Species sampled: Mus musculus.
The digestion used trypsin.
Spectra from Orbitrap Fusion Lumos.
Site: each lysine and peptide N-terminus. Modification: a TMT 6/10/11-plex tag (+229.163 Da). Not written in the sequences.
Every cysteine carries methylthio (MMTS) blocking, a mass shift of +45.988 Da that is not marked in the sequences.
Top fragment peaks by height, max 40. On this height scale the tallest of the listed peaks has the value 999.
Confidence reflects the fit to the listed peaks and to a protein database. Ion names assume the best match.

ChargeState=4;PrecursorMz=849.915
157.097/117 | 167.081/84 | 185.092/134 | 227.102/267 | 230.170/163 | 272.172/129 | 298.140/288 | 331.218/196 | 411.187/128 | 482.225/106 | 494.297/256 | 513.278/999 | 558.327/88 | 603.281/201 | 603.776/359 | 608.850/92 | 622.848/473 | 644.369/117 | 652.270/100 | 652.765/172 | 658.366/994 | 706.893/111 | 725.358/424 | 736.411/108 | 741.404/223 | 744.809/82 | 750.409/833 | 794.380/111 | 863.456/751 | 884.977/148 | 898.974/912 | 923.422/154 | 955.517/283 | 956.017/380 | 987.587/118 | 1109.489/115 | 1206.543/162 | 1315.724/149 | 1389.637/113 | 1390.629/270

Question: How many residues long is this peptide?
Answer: 28 amino acid residues.

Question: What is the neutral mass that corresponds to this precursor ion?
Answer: Mass (neutral) 3395.631 Da, computed as (m/z − 1.00728) × 4.

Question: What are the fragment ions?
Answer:
157.097	int PS-CO
167.081	int PS-H2O
185.092	int PS
227.102	int PE
230.170	tag ion
272.172	y2
298.140	int EAP
331.218	b1
411.187	int PSPE
482.225	int PSPEA
494.297	b5 2+
513.278	y5
558.327	b6 2+
603.281	y12-H3PO4 2+
622.848	b7 2+
652.270	y12 2+
658.366	b8 2+
706.893	b9 2+
725.358	y7
741.404	b10-H2O 2+
750.409	b10 2+
794.380	y8-H3PO4
863.456	b12 2+
898.974	b13 2+
923.422	y9-H3PO4
955.517	b14 2+
956.017	b14 2+ isotope
987.587	b5
1315.724	b8
1389.637	y14-H3PO4

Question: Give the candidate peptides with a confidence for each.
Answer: TPSKDQEAPSPEALPSPGQES[Phospho]PDGPSPR (firm, 98%)